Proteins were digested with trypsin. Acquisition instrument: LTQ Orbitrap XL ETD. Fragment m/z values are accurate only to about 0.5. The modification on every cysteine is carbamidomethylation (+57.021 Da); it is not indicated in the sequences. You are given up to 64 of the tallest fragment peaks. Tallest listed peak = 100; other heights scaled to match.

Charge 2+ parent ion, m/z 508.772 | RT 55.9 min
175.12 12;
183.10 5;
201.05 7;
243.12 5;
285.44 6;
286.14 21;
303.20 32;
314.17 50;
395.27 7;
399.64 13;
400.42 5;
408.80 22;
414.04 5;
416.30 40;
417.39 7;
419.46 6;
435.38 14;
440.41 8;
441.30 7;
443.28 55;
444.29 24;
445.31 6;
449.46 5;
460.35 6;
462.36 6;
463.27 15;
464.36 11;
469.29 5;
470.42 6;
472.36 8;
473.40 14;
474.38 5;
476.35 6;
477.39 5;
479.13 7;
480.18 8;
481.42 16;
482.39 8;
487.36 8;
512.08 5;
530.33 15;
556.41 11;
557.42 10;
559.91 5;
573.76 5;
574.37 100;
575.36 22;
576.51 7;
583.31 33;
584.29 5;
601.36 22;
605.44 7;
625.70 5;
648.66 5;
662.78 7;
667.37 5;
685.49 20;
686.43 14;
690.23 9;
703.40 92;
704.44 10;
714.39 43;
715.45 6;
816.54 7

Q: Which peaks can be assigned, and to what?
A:
y1 175.12
y2 303.20
y3 416.30
y4 487.36
y5 574.37
y6 703.40
y7 816.54
y7++ 408.80
b2 201.05
b3 314.17
b4 443.28
b5 530.33
b6 601.36
b7 714.39
y4-H2O 469.29
y5-H2O 556.41
y8-H2O++ 435.38
b2-H2O 183.10
b6-H2O 583.31
a3 or y2-NH3 286.14
y3 M+1 417.39
y5 M+1 575.36
b6-H2O M+1 584.29
y6 M+1 704.44
b7 M+1 715.45

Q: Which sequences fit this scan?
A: (+42.01)-SALESALQR (firm)

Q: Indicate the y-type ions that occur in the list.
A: y1, y2, y3, y4, y5, y6 and y7.

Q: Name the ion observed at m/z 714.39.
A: m/z 714.39 is labelled b7, which refers to the first 7 residues (SALESAL), charge 1+.

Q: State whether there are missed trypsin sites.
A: The peptide contains none.

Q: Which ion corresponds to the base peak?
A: The m/z 574.37 peak is y5, meaning the last 5 residues (SALQR), charge 1+.